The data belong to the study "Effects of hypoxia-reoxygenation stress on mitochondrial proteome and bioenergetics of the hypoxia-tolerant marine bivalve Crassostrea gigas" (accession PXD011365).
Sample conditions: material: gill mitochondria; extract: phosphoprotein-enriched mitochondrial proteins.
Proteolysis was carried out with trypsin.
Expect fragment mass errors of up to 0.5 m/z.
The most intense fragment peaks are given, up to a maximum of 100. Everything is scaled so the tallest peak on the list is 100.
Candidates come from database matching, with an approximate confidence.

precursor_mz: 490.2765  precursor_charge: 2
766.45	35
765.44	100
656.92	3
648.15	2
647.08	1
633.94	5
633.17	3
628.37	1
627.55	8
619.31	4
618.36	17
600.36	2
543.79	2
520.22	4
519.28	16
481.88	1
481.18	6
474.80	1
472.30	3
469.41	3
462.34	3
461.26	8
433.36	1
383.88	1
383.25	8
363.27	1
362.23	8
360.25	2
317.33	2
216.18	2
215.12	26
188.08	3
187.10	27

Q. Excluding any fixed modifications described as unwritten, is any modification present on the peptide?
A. Nope.

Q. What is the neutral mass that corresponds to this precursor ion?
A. 978.538 Da; that is (m/z − 1.00728) times 2.

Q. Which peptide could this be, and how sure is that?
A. TLFVGDSLK (99%)

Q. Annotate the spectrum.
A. 187.10: a2, 215.12: b2, 362.23: b3, 363.27: b3 isotope, 383.25: y7(2+), 461.26: b4, 481.18: p-H2O(2+), 519.28: y5, 520.22: y5 isotope, 618.36: y6, 619.31: y6 isotope, 765.44: y7, 766.45: y7 isotope

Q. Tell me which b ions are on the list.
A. b2, b3 and b4.

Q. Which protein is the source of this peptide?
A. Phosphoglycolate phosphatase (CGI_10000993, K1PLM9), residues 287 to 295 (not unique: other genes encoding it, 2).